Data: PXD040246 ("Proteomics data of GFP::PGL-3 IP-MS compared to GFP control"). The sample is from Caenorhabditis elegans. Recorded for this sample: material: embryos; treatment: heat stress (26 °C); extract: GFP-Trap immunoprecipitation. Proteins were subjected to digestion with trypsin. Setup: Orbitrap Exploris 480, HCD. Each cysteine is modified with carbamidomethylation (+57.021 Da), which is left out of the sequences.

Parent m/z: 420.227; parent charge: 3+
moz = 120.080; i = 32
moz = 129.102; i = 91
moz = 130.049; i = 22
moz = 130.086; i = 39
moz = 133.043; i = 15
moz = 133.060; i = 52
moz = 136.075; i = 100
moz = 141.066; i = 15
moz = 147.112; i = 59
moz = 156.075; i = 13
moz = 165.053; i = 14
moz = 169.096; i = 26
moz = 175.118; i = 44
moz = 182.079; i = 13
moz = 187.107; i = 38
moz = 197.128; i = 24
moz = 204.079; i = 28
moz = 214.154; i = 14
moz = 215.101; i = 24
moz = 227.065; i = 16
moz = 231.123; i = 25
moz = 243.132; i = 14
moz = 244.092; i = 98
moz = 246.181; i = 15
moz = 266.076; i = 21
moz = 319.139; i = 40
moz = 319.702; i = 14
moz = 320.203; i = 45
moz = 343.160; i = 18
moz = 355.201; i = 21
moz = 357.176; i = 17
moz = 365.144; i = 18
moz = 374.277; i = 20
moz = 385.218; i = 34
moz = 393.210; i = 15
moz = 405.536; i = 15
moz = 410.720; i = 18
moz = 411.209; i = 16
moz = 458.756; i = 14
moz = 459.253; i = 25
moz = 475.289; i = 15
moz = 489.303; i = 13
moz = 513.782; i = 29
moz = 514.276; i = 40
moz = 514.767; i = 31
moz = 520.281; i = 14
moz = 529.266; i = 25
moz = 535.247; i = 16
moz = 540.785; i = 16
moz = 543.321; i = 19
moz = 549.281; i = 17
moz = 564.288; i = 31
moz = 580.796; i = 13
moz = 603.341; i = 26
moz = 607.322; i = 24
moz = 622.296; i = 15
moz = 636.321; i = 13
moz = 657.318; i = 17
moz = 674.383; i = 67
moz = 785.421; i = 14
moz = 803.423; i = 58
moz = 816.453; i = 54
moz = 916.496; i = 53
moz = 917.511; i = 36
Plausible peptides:
#1 VDQLEANDKVK | 99%
PTMs: none; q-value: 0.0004; Organism: Caenorhabditis elegans
Fragment annotation: 129.102 -> y1-H2O | 130.086 -> y1-NH3 | 147.112 -> y1 | 187.107 -> a2 | 215.101 -> b2 | 246.181 -> y2 | 343.160 -> b3 | 357.176 -> DQL internal | 374.277 -> y3 | 393.210 -> y7-H2O 2+ | 458.756 -> y8 2+ | 489.303 -> y4 | 513.782 -> y9-H2O 2+ | 514.276 -> y9-NH3 2+ | 603.341 -> y5 | 674.383 -> y6 | 785.421 -> y7-H2O | 803.423 -> y7 | 916.496 -> y8